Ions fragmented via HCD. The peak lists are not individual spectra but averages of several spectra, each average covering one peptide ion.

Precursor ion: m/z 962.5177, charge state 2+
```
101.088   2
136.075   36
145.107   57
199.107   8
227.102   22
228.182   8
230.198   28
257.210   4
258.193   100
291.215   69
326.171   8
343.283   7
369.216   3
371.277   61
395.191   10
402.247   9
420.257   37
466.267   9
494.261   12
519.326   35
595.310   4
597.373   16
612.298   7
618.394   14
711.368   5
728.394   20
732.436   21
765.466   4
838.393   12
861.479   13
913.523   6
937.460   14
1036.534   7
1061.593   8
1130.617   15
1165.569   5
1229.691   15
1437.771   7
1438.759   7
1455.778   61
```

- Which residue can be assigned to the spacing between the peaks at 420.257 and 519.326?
  The peaks are 99.069 apart, matching valine (V) with residue mass 99.068.

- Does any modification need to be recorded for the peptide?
  Yes: an iTRAQ 4-plex tag on the N-terminus, phosphorylation on S6 and an iTRAQ 4-plex tag on K14.

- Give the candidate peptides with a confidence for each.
  (+144.10)-IIPEVS(+79.97)VTENVVEK(+144.10)
How sure: 95%

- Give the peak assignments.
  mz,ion
145.107,whole tag
199.107,int(PE-CO)
227.102,int(PE)
230.198,a1
258.193,b1
291.215,y1
326.171,int(PEV)
343.283,a2
371.277,b2
402.247,y2-H2O
420.257,y2
519.326,y3
597.373,b4
618.394,y4
728.394,y12-H3PO4(2+)
732.436,y5
765.466,b6-H3PO4
861.479,y6
913.523,precursor-H3PO4(2+)
1061.593,y8
1130.617,y9-H3PO4
1229.691,y10-H3PO4
1455.778,y12-H3PO4

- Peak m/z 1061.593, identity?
  The ion at m/z 1061.593 is y8, corresponding to the last 8 residues (VTENVVEK), charge 1+.

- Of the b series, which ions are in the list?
  b1, b2 and b4.

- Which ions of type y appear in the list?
  y1, y2, y3, y4, y5, y6 and y8.